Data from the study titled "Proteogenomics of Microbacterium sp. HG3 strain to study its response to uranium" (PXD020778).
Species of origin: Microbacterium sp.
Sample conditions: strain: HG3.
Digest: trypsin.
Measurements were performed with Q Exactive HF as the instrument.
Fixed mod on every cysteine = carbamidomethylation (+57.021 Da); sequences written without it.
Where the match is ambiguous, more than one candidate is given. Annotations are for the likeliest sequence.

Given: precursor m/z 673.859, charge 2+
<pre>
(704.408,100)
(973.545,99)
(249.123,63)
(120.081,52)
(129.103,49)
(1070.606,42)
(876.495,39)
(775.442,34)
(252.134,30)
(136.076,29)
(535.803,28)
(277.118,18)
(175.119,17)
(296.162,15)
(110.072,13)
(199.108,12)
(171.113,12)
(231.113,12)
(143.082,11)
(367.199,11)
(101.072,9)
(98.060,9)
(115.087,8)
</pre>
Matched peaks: y1 = 175.119; y6 = 704.408; y7 = 775.442; y8 = 876.495; y9 = 973.545; y10 = 1070.606; y10(2+) = 535.803; b2 = 277.118; a2 = 249.123; PT-28 internal = 171.113; PT internal = 199.108; PPT internal = 296.162; PPTA internal = 367.199; imm(F) = 120.081; imm(Y) = 136.076
Top hit: EFPPTAPYLVGR
Match probability: 99%
Elemental formula: C64H95N15O17
Theoretical neutral mass: 1345.7030 Da
Intensity explained: 80%
Cleavages seen: 6 of 11
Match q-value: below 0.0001
Measured neutral mass: 1345.703 Da